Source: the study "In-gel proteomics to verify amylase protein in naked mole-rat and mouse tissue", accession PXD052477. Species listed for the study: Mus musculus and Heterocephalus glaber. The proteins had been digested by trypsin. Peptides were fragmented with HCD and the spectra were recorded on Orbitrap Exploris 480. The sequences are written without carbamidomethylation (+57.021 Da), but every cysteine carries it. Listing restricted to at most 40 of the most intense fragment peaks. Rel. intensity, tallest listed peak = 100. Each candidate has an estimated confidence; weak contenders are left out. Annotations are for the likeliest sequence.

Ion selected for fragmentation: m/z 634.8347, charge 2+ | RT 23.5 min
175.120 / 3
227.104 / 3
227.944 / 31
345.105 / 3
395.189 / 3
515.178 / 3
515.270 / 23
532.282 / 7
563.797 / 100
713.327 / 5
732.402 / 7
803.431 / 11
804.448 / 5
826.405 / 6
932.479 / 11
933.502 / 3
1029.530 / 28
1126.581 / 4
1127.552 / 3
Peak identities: y1 +R = 175.12; y4 +TQQ = 532.28; y6 +SL = 732.40; y7 +A = 803.43; y8 +E = 932.48; y9 +P = 1029.53; y9++ = 515.27; y10 +P = 1126.58; y10++ = 563.80; int. PE = 227.10; int. APPE = 395.19
Peptide call: AAPPEASLTQQR, probability 99%
Formula: C53H89N17O19
Theoretical neutral mass: 1267.6521 Da
Error: +2.2 ppm
Matched intensity: 77%
Bonds covered: 7 of 11
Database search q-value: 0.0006